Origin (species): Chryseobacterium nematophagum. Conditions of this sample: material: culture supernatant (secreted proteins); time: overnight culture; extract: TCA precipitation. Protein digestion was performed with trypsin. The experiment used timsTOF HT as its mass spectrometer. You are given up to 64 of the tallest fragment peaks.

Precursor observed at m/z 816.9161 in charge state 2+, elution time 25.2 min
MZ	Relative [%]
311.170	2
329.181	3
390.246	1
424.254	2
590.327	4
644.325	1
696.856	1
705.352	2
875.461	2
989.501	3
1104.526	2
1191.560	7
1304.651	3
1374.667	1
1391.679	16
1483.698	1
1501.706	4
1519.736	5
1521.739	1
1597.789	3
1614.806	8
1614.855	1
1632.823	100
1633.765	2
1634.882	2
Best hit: IQSISDNGLDAESKR
Confidence: confident, 99%
Mods: none
Chemical formula: C66H113N21O27
Precursor mass error: +3.8 ppm
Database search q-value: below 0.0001
From protein: Dipeptidyl carboxypeptidase (D1632_05040, A0A3M7LCQ5)
Position in protein: 151-165
Species: Chryseobacterium nematophagum
Precursor neutral mass: 1631.818 Da
Residues whose order the peaks leave open: G8-L9, A11-E12, S13-R15
Fragment ions: 1632.823 p | 1391.679 y13 | 1191.560 y11 | 1519.736 y14 | 590.327 y5 | 1304.651 y12 | 329.181 b3 | 989.501 y9 | 705.352 y6 | 875.461 y8 | 1104.526 y10 | 311.170 b3-H2O | 424.254 b4-H2O | 644.325 b6 | 390.246 y3